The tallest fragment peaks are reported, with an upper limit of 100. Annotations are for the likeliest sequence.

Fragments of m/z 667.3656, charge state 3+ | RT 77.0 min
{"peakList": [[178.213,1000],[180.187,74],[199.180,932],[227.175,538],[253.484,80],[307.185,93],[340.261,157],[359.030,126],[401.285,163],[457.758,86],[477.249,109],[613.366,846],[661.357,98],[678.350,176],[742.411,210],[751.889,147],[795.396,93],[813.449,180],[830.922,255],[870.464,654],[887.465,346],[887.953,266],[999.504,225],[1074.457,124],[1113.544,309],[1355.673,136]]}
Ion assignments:
401.29	y3 +LIR
613.37	y5 +PD
307.19	y5++
742.41	y6 +E
813.45	y7 +A
870.46	y8 +G
999.50	y9 +E
1113.54	y10 +N
1355.67	y11 +K(+114.04)
678.35	y11++
751.89	y12++ +F
795.40	y13++ +S
830.92	y14++ +A
887.47	y15++ +L
227.18	b2 +LL
340.26	b3 +L
199.18	a2
661.36	p-H2O+++
477.25	internal SFK(+114.04)
Sequence: LLLASFK(+114.04)NEGAEPDLIR
Match confidence: 0.99
Also possible: -
Elemental formula: C89H146N24O28; Theoretical neutral mass: 1999.0738 Da; Matched intensity: 76%; From protein: Syntaxin-8 (STX8, Q9UNK0); Protein's organism: Homo sapiens; Observed mass: 1999.075 Da; Order not shown by the fragments: P13-D14, L15-R17

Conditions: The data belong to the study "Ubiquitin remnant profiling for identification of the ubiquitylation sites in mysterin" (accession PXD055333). The sample was taken from Homo sapiens. Experimental condition: strain: HEK293T; material: cells; extract: K-ε-GG ubiquitin remnant peptide enrichment. The peptides result from digestion with trypsin. Acquisition: HCD on Orbitrap Fusion Lumos.